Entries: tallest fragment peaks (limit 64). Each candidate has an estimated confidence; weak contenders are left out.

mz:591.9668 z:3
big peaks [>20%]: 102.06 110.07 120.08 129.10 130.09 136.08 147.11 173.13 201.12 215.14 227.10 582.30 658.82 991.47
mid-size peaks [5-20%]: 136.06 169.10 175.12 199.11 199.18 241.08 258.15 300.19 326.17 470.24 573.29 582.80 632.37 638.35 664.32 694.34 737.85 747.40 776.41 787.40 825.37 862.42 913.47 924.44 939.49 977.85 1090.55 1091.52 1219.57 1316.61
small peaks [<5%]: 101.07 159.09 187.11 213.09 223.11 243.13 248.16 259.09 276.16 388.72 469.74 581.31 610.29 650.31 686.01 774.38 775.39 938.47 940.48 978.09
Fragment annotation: {"y1": 147.11, "y5": 632.37, "y6": 747.40, "y7": 862.42, "y8": 991.47, "y9": 1090.55, "y10": 1219.57, "y10++": 610.29, "y11": 1316.61, "y11++": 658.82, "y12++": 694.34, "y13++": 737.85, "y14++": 787.40, "b2": 201.12, "b3": 300.19, "y1-H2O": 129.10, "y1-NH3": 130.09, "y11-NH3++": 650.31, "a2": 173.13, "int AP": 169.10, "int VS": 187.11, "int PE-CO": 199.11, "int LE-CO": 215.14, "int PE": 227.10, "int LE": 243.13, "int VSA": 258.15, "int PEV": 326.17, "E immonium": 102.06}
Leading candidate: SLVSAPEVEDDSLERK
Certainty: secure, 98%
Mods: none | Theoretical neutral mass: 1772.8792 Da | Backbone bonds with an ion: 11 of 15 | Protein: ATP-dependent RNA helicase DHX8 (DHX8, Q14562) | Position in protein: 374-389 | Residues whose order the peaks leave open: S1-L2, S12-R15

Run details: Derived from Homo sapiens. Experimental condition: method: Q Exactive, LC-MS/MS. Peptide fragmentation: HCD.